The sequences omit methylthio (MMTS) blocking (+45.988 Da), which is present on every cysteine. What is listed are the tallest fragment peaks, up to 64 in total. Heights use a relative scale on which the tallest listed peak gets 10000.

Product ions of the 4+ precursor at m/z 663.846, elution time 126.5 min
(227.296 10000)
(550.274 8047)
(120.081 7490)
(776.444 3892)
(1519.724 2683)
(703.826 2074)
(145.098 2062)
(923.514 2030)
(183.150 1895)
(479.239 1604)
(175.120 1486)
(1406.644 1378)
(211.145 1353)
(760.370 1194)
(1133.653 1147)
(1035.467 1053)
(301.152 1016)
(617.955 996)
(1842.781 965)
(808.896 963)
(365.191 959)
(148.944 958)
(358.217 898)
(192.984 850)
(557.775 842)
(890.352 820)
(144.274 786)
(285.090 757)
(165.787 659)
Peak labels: y(1) +R = 175.120; y(2) +W(+3.99) = 365.191; y(3) +N = 479.239; y(4) +A = 550.274; y(6) +IL = 776.444; y(7) +F = 923.514; y(9) +PL = 1133.653; b(3) +TAQ = 301.152; b(12) = 1406.644; b(12)^2 = 703.826; b(13) +L = 1519.724; b(13)^2 = 760.370; b(14)^2 +P = 808.896; a(2) = 145.098; int LP-28 = 183.150; int LP = 211.145; int PLF = 358.217; imm. F = 120.081
Top candidate: TAQALMDFNREELPLFILANW(+3.99)R
Conf.: weak, 40%
Other candidates: another sequence or form [weak, 60%]

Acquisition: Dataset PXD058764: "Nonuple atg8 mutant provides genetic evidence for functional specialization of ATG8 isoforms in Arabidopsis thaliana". Species sampled: Arabidopsis thaliana. Experimental condition: strain: Col-0; material: seedlings, 7-day-old; extract: streptavidin pull-down of biotinylated proteins, on-bead trypsin digest. Proteins were cut into peptides with trypsin. Measured on Orbitrap Exploris 480 (HCD).